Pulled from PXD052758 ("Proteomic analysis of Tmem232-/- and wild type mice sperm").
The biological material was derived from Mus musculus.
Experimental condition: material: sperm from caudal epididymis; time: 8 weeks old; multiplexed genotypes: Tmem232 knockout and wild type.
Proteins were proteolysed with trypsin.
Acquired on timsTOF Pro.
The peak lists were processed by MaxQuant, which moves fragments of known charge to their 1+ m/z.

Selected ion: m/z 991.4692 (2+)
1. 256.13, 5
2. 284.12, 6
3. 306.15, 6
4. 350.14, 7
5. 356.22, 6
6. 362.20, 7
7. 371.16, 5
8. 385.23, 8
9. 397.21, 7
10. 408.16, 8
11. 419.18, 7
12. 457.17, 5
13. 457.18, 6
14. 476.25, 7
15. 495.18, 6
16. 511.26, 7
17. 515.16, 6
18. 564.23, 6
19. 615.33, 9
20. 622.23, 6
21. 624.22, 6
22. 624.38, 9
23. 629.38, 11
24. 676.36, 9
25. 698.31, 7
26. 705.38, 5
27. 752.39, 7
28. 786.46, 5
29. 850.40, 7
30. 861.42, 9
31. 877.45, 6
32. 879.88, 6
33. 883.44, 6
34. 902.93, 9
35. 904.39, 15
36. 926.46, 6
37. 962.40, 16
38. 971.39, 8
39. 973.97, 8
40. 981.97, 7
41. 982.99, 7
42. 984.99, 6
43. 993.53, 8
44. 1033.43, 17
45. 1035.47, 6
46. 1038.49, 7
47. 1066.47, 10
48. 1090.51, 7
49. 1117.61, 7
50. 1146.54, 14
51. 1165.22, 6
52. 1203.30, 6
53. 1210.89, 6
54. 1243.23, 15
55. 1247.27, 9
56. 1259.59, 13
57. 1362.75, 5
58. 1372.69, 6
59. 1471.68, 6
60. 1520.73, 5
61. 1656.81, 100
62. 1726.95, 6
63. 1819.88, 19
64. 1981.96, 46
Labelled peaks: y5 = 615.33; y7 +EC(+57.02) = 904.39; y8 +E = 1033.43; y9 +L = 1146.54; y10 +L = 1259.59; y11 +L = 1372.69
Matches:
* YYPGELLLEEC(+57.02)WGQPK (probable)
Mods: carbamidomethylation on C11 | Molecular formula: C92H132N20O27S | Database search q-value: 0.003 | From protein: Protein WFDC11 (Wfdc11, A2A5H7) | Taxon: Mus musculus | Precursor neutral mass: 1980.924 Da | Order not fixed by the main ion series: Y1-E5, E10-C11, W12-K16